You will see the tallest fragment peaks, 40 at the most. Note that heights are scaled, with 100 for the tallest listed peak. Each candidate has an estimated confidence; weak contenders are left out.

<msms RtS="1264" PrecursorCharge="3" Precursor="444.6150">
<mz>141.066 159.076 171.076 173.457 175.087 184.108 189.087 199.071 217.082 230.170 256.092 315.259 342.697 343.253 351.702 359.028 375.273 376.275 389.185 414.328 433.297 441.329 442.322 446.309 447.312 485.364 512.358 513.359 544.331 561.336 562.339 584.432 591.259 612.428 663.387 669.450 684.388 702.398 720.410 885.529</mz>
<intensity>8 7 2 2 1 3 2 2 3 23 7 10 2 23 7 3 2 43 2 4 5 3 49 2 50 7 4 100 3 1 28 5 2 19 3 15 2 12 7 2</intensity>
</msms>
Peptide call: [TMT6plex]-IVAVGTDAK[TMT6plex] (0.99)
Modifications: a TMT 6/10/11-plex tag on the N-terminus and a TMT 6/10/11-plex tag on K9 | Elemental formula: C54[13C]8H108N12[15N]2O17 | Precursor mass error: +0.4 ppm | Share of listed intensity explained: 91% | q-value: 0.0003 | Observed mass: 1330.823 Da | Order taken from the database: none
Identified fragments: int GT-H2O = 141.07; int GT = 159.08; int TD-CO = 189.09; int TD-H2O = 199.07; int TD = 217.08; whole tag = 230.17; a(1)+ = 315.26; b(1)+ = 343.25; y(5)-H2O++ = 351.70; y(1)+ = 376.28; a(2)+ = 414.33; b(2)+ = 442.32; y(2)+ = 447.31; a(3)+ = 485.36; b(3)+ = 513.36; y(3)-H2O+ = 544.33; y(3)+ = 562.34; a(4)+ = 584.43; b(4)+ = 612.43; y(4)+ = 663.39; b(5)+ = 669.45; y(5)-H2O+ = 702.40; y(5)+ = 720.41; b(7)+ = 885.53

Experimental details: Species of origin: Arabidopsis thaliana. The sample: material: seedling. Cleaved with trypsin. Mass spectrometer: Q Exactive. Fragmentation method: HCD.